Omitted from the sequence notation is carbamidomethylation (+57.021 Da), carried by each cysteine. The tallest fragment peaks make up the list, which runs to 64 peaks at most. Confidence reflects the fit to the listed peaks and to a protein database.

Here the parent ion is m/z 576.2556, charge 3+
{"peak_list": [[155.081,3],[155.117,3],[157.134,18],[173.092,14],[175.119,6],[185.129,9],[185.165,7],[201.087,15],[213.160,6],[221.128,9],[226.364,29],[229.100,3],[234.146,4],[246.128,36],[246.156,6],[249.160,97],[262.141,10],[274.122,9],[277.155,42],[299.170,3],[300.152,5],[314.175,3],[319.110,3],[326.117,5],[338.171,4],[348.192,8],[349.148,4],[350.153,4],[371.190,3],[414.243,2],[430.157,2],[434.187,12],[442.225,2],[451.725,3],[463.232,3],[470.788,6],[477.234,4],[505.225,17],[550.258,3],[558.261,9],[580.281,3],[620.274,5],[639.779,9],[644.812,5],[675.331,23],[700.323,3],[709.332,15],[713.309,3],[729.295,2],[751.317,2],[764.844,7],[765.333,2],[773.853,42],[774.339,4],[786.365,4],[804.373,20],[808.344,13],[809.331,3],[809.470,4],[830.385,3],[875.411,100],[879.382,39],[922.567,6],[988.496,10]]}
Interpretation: AETFGGFDSHQMNASK
Match probability: 0.90
Alternative assignments: none close
PTMs: none
Calculated mass: 1725.7417 Da
Precursor mass error: +1.9 ppm
Backbone bonds with an ion: 5 of 15
Source protein: A-kinase anchor protein 13 (AKAP13, Q12802)
Residues: 2465-2480
Protein's organism: Homo sapiens
Neutral mass: 1725.745 Da
Fragment matches:
173.092: a(2)
201.087: b(2)
234.146: y(2)
550.258: y(5)
639.779: y(12)^2
713.309: y(13)^2
Probable second peptide in the scan: YLAEVAAGDDK (2+, m/z 576.28): y(2) 262.141, b(2) 277.155, b(3) 348.192, y(4) 434.187, b(4) 477.234, y(5) 505.225, y(7) 675.331, y(8) 804.373, y(9) 875.411, y(10) 988.496

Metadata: Sample from Homo sapiens. Recorded for this sample: strain: MCF7; material: cells; extract: pan-14-3-3 immunoprecipitation. Digestion was done with trypsin. Fragmentation by HCD; spectra measured on Orbitrap Exploris 480.